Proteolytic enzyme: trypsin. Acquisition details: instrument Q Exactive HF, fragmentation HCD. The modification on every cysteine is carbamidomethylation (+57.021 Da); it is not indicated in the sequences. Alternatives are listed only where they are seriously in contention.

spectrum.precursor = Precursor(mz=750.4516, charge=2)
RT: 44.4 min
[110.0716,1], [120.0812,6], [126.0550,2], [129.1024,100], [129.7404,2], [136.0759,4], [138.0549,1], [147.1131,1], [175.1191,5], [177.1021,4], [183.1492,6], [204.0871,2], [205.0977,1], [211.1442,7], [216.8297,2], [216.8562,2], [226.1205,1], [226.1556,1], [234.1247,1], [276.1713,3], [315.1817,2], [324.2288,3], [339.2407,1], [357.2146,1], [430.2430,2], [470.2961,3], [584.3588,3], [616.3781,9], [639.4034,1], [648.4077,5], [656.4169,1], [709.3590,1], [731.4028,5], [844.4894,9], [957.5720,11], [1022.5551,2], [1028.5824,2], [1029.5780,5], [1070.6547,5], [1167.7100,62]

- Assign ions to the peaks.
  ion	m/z
y1 +R	175.1191
y5	616.3781
y6 +D	731.4028
y7 +L	844.4894
y8 +L	957.5720
y9 +I	1070.6547
y10 +P	1167.7100
y10++	584.3588
y11++ +K	648.4077
b2 +GF	205.0977
b4 +KP	430.2430
b6 +IL	656.4169
y11-H2O++	639.4034
b3-H2O	315.1817
a2	177.1021
int PI-CO	183.1492
int PI	211.1442
int KP	226.1556
int FK	276.1713
int PIL	324.2288
int KPI	339.2407
immonium F	120.0812

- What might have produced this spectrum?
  {"GFKPILLDNTIIR": "99%"}

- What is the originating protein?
  Uncharacterized protein (QR46_4405, A0A132NNS3), residues 85 to 97.

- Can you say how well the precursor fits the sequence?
  Calculated m/z: 750.4509; error: +1.0 ppm.

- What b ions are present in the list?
  b2, b4 and b6.